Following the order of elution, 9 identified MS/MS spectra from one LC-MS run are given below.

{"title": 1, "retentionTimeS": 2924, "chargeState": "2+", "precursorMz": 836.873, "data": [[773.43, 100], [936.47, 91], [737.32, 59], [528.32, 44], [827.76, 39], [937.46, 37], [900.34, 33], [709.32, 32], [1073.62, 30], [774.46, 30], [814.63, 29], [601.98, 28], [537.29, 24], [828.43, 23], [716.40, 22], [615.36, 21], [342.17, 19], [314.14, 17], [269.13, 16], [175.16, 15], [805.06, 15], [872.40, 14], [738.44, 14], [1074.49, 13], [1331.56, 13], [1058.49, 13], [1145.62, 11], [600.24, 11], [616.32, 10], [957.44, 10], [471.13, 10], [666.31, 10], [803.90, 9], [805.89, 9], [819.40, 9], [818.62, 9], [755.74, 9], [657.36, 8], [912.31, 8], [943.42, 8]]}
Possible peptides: {"C[Nethylmaleimide]LEEHYGTSPGQAR": "high"}
Source protein: Breast cancer anti-estrogen resistance protein 3 (BCAR3, O75815) | Measured neutral mass: 1671.731 Da
Marked peaks: 773.43 y8 | 936.47 y9 | 737.32 b5 | 528.32 y5 | 827.76 p-H2O++ | 937.46 y9 isotope | 900.34 b6 | 709.32 a5 | 1073.62 y10 | 774.46 y8 isotope | 601.98 y11++ | 537.29 y10++ | 716.40 y7 | 615.36 y6 | 342.17 b2 | 314.14 a2 | 175.16 y1 | 872.40 a6 | 738.44 b5 isotope | 1074.49 y10 isotope | 1331.56 y12 | 1058.49 b8 | 1145.62 b9 | 600.24 b4 | 616.32 y6 isotope | 957.44 b7 | 471.13 b3 | 666.31 y12++ | 657.36 y12-H2O++

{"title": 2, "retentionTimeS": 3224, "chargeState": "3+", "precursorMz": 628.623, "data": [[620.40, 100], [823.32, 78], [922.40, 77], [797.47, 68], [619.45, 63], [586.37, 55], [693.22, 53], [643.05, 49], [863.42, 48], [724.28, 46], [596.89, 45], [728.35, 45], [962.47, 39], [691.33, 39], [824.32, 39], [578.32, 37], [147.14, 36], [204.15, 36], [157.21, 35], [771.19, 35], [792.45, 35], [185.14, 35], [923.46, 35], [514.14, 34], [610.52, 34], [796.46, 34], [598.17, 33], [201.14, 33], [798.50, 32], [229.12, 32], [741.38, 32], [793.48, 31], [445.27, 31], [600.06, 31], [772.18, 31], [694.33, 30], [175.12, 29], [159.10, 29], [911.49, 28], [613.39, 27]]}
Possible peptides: {"C[Nethylmaleimide]HEDNVVVAVDSTTNR": "high"}
Source protein: Translation initiation factor eIF2B subunit epsilon (EIF2B5, Q13144) | Measured neutral mass: 1882.847 Da
Marked peaks: 823.32 b6 | 922.40 b7 | 693.22 y6 | 863.42 y8 | 724.28 b5 | 962.47 y9 | 824.32 b6 isotope | 578.32 y5 | 792.45 y7 | 923.46 b7 isotope | 201.14 a1 | 694.33 y6 isotope | 175.12 y1

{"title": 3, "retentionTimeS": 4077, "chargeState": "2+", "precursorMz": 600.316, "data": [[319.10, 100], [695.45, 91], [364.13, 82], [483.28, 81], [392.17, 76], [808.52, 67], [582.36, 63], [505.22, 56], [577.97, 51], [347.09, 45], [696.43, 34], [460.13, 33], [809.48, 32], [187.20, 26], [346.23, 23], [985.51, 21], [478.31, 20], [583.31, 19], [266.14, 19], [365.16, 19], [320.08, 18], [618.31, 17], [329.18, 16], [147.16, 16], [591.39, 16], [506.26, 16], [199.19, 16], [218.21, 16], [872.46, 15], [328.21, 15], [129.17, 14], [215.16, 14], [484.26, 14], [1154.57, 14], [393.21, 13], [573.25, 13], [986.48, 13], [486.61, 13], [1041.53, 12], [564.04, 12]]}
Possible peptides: {"C[Nethylmaleimide]YLLVHQAK": "high"}
Measured neutral mass: 1198.617 Da
Marked peaks: 695.45 y6 | 364.13 a2 | 483.28 y4 | 392.17 b2 | 808.52 y7 | 582.36 y5 | 505.22 b3 | 696.43 y6 isotope | 809.48 y7 isotope | 346.23 y3 | 583.31 y5 isotope | 618.31 b4 | 329.18 y3-NH3 | 147.16 y1 | 591.39 p-H2O++ | 506.26 b3 isotope | 218.21 y2 | 328.21 y3-H2O | 129.17 y1-H2O | 484.26 y4 isotope | 393.21 b2 isotope | 486.61 y8++

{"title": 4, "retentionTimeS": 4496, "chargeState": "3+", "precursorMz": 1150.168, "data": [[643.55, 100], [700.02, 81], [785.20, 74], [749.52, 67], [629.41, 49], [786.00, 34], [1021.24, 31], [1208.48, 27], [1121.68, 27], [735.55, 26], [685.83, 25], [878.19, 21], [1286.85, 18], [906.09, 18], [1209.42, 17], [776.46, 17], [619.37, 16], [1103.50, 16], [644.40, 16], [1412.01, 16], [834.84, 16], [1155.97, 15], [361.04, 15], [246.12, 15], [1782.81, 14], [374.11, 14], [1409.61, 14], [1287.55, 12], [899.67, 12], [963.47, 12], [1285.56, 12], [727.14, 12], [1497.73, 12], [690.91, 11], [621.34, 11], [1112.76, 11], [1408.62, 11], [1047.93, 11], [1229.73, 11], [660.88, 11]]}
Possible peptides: {"C[Nethylmaleimide]GSGPVHISGQHLVAVEEDAESEDEEEEDVK": "fairly high"}
Source protein: Nucleophosmin (NPM1, P06748) | Measured neutral mass: 3447.482 Da
Marked peaks: 643.55 b12++ | 700.02 b13++ | 785.20 b15++ | 749.52 b14++ | 1021.24 b19++ | 1208.48 y10 | 1286.85 b24++ | 1209.42 y10 isotope | 619.37 y5 | 1103.50 y9-H2O | 1412.01 y25++ | 834.84 b16++ | 1155.97 b22-NH3++ or b22-H2O++ | 361.04 y3 | 246.12 y2 | 1287.55 y23++ | 963.47 b9 or b18++ | 1285.56 b12 | 1497.73 b14 | 1408.62 y12 | 1047.93 b20-H2O++ or b20-NH3++

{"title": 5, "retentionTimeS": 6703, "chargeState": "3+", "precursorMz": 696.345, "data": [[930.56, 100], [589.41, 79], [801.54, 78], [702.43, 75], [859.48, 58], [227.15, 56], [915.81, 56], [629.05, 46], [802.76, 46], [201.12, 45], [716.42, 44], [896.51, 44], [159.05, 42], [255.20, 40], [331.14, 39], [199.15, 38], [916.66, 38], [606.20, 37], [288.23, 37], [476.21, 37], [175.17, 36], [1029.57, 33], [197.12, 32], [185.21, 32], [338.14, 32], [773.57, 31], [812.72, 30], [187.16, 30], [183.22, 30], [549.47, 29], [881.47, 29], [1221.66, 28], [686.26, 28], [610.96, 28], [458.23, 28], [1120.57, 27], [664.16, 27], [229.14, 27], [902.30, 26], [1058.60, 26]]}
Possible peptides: {"LTGEEVNSC[Nethylmaleimide]VEVLLEEAK": "fairly high"}
Source protein: Cysteine--tRNA ligase, cytoplasmic (CARS1, P49589) | Measured neutral mass: 2086.013 Da
Marked peaks: 930.56 y8 | 589.41 y5 | 801.54 y7 | 702.43 y6 | 201.12 y2-NH3 or b4++ | 476.21 y4 | 1029.57 y9 | 197.12 b2-H2O | 187.16 a2 | 458.23 y4-H2O | 1058.60 b9

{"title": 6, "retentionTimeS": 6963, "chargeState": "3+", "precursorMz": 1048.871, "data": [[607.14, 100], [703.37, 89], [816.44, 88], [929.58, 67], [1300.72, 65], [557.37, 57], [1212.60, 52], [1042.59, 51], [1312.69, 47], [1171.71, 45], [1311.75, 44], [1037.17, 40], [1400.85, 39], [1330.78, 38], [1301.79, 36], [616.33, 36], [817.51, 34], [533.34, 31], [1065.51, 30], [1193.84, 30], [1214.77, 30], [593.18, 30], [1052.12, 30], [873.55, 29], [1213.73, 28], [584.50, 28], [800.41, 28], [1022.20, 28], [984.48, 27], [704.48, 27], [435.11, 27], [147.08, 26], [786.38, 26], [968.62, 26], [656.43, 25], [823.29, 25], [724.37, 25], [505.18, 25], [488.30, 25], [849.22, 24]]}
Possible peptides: {"FPQHTIM[Oxidation]AGNVVTGEM[Oxidation]VEELILSGADIIK": "high"}
Measured neutral mass: 3143.591 Da
Marked peaks: 607.14 b11++ | 703.37 y7 | 816.44 y8 | 929.58 y9 | 1300.72 y12 | 557.37 b10++ | 1212.60 b11 | 1042.59 y10 | 1171.71 y11 | 1311.75 b12 | 1301.79 y12 isotope | 616.33 y6 | 817.51 y8 isotope | 593.18 b5-H2O | 1052.12 b19++ | 873.55 b16++ | 1213.73 b11 isotope | 704.48 y7 isotope | 147.08 y1 | 656.43 b12++ | 724.37 b6 | 488.30 y4

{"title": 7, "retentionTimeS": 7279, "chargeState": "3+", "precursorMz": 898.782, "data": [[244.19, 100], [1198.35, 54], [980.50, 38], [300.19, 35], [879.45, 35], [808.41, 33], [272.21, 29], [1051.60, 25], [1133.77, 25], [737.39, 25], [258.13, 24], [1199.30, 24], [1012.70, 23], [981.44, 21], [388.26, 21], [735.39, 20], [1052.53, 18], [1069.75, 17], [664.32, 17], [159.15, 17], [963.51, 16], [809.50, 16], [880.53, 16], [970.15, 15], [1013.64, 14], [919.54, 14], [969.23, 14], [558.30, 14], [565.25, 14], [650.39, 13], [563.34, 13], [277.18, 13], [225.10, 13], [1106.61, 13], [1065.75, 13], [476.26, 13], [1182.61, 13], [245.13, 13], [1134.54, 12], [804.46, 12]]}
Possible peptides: {"IWEELSVLEVFEGREDSIFGDPK": "fairly high"}
Source protein: Melanoma-associated antigen 6 (MAGEA6, P43360) | Measured neutral mass: 2693.324 Da
Marked peaks: 244.19 y2 | 1198.35 y21++ or b10 | 300.19 b2 | 272.21 a2 | 1133.77 y20++ | 1012.70 y18++ | 664.32 b11-H2O++ | 159.15 imm. W | 919.54 y16++ | 969.23 y17++ | 558.30 b4 | 563.34 y5

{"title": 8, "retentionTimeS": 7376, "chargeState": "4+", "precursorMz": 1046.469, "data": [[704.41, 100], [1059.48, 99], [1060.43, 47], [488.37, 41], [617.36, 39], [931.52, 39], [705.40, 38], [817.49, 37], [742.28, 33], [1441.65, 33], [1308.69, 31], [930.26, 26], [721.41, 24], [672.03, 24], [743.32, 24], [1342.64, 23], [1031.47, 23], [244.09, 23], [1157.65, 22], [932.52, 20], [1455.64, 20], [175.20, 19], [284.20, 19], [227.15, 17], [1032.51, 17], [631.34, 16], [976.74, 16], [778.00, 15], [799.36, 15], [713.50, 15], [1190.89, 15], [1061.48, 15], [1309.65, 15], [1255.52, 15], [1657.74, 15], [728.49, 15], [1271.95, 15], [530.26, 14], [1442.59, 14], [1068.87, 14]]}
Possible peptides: {"SRDNGPDGMEPEGVIESNWNEIVDSFDDM[Oxidation]NLSESLLR": "high"}
Measured neutral mass: 4181.847 Da
Marked peaks: 704.41 y6 | 1059.48 b10 | 1060.43 b10 isotope | 488.37 y4 | 617.36 y5 | 931.52 y8 | 705.40 y6 isotope | 817.49 y7 | 742.28 b7 | 1441.65 b14 | 1308.69 y11 | 930.26 b9 | 721.41 b14++ | 672.03 b13++ | 1342.64 b13 | 1031.47 a10 | 244.09 b2 | 1157.65 b21++ | 932.52 y8 isotope | 1455.64 y12 | 175.20 y1 | 227.15 b2-NH3 | 778.00 b15++ | 799.36 b8 | 1309.65 y11 isotope | 1657.74 y14 | 728.49 y12++ | 530.26 b5 | 1442.59 b14 isotope

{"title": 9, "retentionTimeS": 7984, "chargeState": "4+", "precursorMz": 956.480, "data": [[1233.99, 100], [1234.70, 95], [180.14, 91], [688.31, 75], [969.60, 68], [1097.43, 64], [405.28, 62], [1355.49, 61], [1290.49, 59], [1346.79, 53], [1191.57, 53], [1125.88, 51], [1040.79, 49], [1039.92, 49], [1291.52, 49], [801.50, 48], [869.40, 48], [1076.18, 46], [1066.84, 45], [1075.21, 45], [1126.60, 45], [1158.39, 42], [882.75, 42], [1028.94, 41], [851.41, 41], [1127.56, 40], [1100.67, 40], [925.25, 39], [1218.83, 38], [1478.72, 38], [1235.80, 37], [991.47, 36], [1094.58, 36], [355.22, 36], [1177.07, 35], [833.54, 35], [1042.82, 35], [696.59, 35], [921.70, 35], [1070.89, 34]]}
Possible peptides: {"IM[Oxidation]SGESTFFVELSETASILM[Oxidation]HATAHSLVLVDELGR": "fairly high"}
Source protein: DNA mismatch repair protein Msh6 (MSH6, P52701) | Measured neutral mass: 3821.891 Da
Marked peaks: 1233.99 y23++ | 688.31 y6 | 1097.43 y30+++ or b10-H2O | 405.28 b4 | 1290.49 y24++ | 1125.88 y21++ | 1039.92 y19++ | 801.50 y7 | 869.40 b8 | 1075.21 y20++ | 851.41 b8-H2O | 1100.67 y10 | 1094.58 b20-H2O++

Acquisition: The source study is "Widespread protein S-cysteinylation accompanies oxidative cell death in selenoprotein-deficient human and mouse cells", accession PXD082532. The study's record names Homo sapiens and Mus musculus. Conditions of this sample: extract: in-gel tryptic digest. Enzyme: trypsin. Mass spectrometer: Orbitrap Fusion Lumos. Fragmentation method: HCD. Fragment masses are of low resolution, good to about 0.5 m/z.